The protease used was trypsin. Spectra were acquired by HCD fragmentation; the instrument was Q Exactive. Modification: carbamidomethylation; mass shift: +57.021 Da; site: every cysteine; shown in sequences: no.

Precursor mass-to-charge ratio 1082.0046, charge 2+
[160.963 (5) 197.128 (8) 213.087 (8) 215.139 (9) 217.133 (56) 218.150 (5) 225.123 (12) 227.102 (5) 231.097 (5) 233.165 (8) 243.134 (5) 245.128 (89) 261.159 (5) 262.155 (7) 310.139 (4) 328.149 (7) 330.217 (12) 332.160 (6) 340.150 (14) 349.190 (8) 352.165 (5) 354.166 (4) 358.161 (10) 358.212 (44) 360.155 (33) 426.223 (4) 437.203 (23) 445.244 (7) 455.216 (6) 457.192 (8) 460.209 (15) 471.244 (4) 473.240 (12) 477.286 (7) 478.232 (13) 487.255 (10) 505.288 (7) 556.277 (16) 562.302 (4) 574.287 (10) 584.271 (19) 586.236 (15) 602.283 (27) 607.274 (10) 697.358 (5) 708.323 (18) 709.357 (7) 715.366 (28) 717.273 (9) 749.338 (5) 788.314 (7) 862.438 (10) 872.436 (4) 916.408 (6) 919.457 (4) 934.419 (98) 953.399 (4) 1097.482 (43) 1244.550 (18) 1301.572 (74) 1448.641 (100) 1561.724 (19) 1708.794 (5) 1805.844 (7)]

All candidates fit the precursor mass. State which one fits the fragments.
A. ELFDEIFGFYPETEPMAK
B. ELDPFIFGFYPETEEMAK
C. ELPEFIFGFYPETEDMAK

Choice B (ELDPFIFGFYPETEEMAK). Count of matched b and y ions: 3 for A, 20 for B and 3 for C.

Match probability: 99%
Explained peaks:
218.150  y_2
349.190  y_3
478.232  y_4
607.274  y_5
708.323  y_6
934.419  y_8
1097.482  y_9
1244.550  y_10
1301.572  y_11
1448.641  y_12
1561.724  y_13
1708.794  y_14
1805.844  y_15
243.134  b_2
358.161  b_3
455.216  b_4
602.283  b_5
715.366  b_6
862.438  b_7
919.457  b_8
332.160  y_3-NH3
916.408  y_8-H2O
225.123  b_2-H2O
340.150  b_3-H2O
437.203  b_4-H2O
584.271  b_5-H2O
697.358  b_6-H2O
215.139  a_2
574.287  a_5
213.087  int(DP)
217.133  int(PF-CO)
227.102  int(PE)
231.097  int(ET)
233.165  int(FI-CO)
245.128  int(PF)
261.159  int(FI)
310.139  int(PET-H2O)
328.149  int(PET)
352.165  int(FGF)
358.212  int(PFI)
360.155  int(DPF)
457.192  int(PETE)
473.240  int(LDPF)
562.302  int(PFIFG)
586.236  int(PETEE)
717.273  int(PETEEM)